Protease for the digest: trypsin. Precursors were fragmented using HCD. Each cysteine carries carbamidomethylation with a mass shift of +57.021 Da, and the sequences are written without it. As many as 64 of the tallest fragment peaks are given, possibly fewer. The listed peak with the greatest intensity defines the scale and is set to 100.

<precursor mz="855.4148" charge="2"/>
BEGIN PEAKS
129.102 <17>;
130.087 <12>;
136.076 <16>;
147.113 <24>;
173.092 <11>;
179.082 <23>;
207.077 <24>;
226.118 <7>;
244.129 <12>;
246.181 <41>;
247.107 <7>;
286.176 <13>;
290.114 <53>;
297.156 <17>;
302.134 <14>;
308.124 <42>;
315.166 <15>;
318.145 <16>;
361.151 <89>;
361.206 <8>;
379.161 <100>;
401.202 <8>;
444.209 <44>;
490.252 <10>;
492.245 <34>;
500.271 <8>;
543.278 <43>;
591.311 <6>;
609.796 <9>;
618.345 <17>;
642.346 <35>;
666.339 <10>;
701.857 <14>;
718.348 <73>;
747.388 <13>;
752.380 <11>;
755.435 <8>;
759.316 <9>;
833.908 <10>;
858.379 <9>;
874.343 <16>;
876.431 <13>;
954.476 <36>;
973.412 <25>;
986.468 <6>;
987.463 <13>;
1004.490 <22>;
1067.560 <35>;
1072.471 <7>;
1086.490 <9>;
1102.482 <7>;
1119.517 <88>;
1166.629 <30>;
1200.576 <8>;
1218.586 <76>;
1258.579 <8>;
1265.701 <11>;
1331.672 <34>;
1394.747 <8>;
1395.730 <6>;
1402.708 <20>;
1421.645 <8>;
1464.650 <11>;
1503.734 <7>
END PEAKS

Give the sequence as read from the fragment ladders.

Taking the precursor at m/z 855.4148 with its charge of 2+, we get a neutral mass of 1708.815 Da.

The y-ion series, read from the C-terminus, with a start of 19.018 (water plus a proton):
y1 147.113: +128.095 = K
y2 246.181: +99.068 = V
y3 361.206: +115.025 = D
y4 490.252: +129.046 = E
y5 618.345: +128.093 = K
y6 747.388: +129.043 = E
y7 876.431: +129.043 = E
y8 1004.490: +128.059 = Q
y9 1119.517: +115.027 = D
y10 1218.586: +99.069 = V
y11 1331.672: +113.086 = L/I
y12 1402.708: +71.036 = A
Subtract the last y ion from the whole peptide (MH+): 307.11 = a gap, perhaps C(+57.02) + F

In the b series, reading runs from the N-terminus and begins at a proton (1.007):
b1 207.077: +206.070 = Y with the terminal +43.01
b2 308.124: +101.047 = T
b3 379.161: +71.037 = A
b4 492.245: +113.084 = L/I
b5 591.311: +99.066 = V
b? 1464.650: +873.339 = a gap that this step does not resolve
Between the last b ion and the whole peptide (MH+ - H2O): 227.16 = a gap, perhaps K + V

So the match is (+43.01)-YTALVDQEEKEDVK, and its mass works out to 1708.816 Da. The mass differences alone cannot distinguish L from I.

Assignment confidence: 90%
Peak assignments: 129.102 -> y1-H2O, 130.087 -> y1-NH3, 136.076 -> Imm-Y, 147.113 -> y1, 173.092 -> int. TA, 179.082 -> a1, 207.077 -> b1, 246.181 -> y2, 286.176 -> int. TAL, 290.114 -> b2-H2O, 308.124 -> b2, 361.151 -> b3-H2O, 361.206 -> y3, 379.161 -> b3, 490.252 -> y4, 492.245 -> b4, 591.311 -> b5, 609.796 -> y10^2, 618.345 -> y5, 666.339 -> y11^2, 701.857 -> y12^2, 747.388 -> y6, 752.380 -> y13^2, 876.431 -> y7, 987.463 -> y8-NH3, 1004.490 -> y8, 1102.482 -> y9-NH3, 1119.517 -> y9, 1200.576 -> y10-H2O, 1218.586 -> y10, 1331.672 -> y11, 1402.708 -> y12, 1464.650 -> b12